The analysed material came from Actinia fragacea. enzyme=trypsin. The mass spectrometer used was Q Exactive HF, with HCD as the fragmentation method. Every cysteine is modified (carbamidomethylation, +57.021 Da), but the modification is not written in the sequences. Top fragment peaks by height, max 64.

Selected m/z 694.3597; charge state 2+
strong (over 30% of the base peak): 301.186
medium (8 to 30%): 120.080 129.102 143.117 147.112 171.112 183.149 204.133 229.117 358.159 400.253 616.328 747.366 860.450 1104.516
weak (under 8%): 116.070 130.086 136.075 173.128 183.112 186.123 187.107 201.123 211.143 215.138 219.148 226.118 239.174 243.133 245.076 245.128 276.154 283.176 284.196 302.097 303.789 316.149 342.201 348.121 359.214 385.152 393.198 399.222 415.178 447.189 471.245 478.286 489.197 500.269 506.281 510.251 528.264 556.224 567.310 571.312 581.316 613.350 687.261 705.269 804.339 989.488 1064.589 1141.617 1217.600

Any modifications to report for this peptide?
Affirmative: oxidation on M7.

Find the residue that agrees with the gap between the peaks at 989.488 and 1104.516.
The match is aspartate (D): gap 115.028, residue mass 115.027.

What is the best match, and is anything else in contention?
GLLDELM[Oxidation]GEIPGK [95%]

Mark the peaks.
y1-H2O 129.10, y1-NH3 130.09, a2 143.12, y1 147.11, b2 171.11, int IP-CO 183.15, y2-H2O 186.12, y2-NH3 187.11, int LD-CO 201.12, y2 204.13, int IP 211.14, int EL-CO 215.14, int LD 229.12, int EL 243.13, int DE 245.08, y3-H2O 283.18, b3 284.20, y3 301.19, int LLD 342.20, int LDE 358.16, b4 399.22, int ELM[Oxidation]G 447.19, int LLDE 471.25, a5 500.27, b5-H2O 510.25, b5 528.26, y7 747.37, y8 860.45, y9 989.49, y10 1104.52, y11 1217.60